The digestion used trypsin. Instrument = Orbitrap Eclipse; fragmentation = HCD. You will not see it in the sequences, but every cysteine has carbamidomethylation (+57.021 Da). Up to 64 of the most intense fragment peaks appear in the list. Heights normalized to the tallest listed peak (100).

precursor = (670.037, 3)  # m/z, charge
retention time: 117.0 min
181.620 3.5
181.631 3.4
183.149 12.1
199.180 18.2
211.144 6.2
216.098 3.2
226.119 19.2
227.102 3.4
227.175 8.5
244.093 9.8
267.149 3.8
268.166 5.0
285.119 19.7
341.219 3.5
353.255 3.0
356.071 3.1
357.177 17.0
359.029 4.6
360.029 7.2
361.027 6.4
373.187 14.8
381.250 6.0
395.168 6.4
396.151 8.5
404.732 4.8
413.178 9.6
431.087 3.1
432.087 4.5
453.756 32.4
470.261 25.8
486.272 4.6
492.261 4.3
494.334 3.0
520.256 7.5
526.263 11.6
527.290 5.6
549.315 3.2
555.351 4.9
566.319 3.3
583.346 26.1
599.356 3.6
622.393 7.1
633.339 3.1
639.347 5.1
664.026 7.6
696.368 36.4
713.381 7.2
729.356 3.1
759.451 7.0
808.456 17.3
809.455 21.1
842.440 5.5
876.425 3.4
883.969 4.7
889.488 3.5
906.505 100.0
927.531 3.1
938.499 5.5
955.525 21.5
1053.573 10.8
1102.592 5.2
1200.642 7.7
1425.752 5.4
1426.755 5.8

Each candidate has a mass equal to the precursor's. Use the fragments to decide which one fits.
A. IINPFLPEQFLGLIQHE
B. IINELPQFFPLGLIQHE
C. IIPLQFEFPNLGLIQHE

B

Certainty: high
Annotated peaks:
- 906.505: y8
- 696.368: y6
- 453.756: y8²⁺
- 583.346: b5
- 470.261: b4
- 955.525: b8
- 809.455: y7
- 285.119: y2
- 226.119: internal-PQ
- 199.180: a2
- 808.456: b7
- 357.177: internal-INE
- 373.187: internal-PQF
- 183.149: internal-LP-CO
- 526.263: y4
- 1053.573: y9
- 244.093: internal-NE
- 413.178: y3
- 396.151: y3-NH3
- 227.175: b2
- 1200.642: y10
- 664.026: p-H2O³⁺
- 520.256: internal-PQFF
- 713.381: y12²⁺
- 622.393: internal-PLGLIQ
- 395.168: y3-H2O
- 211.144: internal-LP
- 381.250: internal-PLGL
- 1426.755: y12 13C
- 527.290: y9²⁺
- 938.499: b8-NH3
- 1425.752: y12
- 1102.592: b9
- 639.347: y5
- 268.166: internal-PLG
- 555.351: a5
- 486.272: internal-LPQF
- 341.219: b3
- 566.319: b5-NH3
- 216.098: internal-NE-CO
- 927.531: a8
- 494.334: internal-PLGLI